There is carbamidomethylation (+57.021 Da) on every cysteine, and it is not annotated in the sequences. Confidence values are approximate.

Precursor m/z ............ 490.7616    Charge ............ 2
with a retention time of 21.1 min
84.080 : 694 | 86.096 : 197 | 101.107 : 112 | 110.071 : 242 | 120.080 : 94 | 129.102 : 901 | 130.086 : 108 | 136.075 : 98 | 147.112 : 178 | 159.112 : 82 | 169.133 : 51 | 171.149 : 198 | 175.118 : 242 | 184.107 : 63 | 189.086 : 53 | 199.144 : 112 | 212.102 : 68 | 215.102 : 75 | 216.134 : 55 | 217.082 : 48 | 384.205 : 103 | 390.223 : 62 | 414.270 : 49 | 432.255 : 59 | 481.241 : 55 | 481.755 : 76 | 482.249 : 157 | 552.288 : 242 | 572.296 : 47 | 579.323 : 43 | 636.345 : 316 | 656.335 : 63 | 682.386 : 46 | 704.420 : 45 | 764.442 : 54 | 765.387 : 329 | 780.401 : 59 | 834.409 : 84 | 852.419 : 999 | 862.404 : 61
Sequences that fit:
* KSEGFTGVR (prob. 0.99)
Mods: none; Molecular formula: C42H69N13O14; Calculated monoisotopic mass: 979.5087 Da; Matched intensity: 49%; Bond coverage: 6 of 8; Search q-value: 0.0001; Observed mass: 979.509 Da; Order not fixed by the main ion series: T6-V8
Assigned peaks: immonium K-NH3 84.080, a1 101.107, immonium F 120.080, y1 175.118, b2 216.134, y4 432.255, precursor-H2O 2+ 481.755, precursor-NH3 2+ 482.249, y5 579.323, y6 636.345, y7 765.387, y8-H2O 834.409, y8 852.419

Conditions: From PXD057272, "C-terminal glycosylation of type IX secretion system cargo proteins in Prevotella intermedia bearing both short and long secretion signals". The sample was prepared from Prevotella intermedia ATCC 25611 = DSM 20706. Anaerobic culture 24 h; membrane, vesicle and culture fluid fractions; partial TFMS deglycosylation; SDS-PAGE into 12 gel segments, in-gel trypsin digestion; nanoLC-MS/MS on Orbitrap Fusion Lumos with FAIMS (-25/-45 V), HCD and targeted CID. Sample conditions: strain: ATCC 25611; medium: brain-heart infusion and tryptic soy broth with hemin, vitamin K and cysteine; time: 24 h growth. The peptides come from proteins digested with trypsin. Which instrument? Orbitrap Fusion Lumos.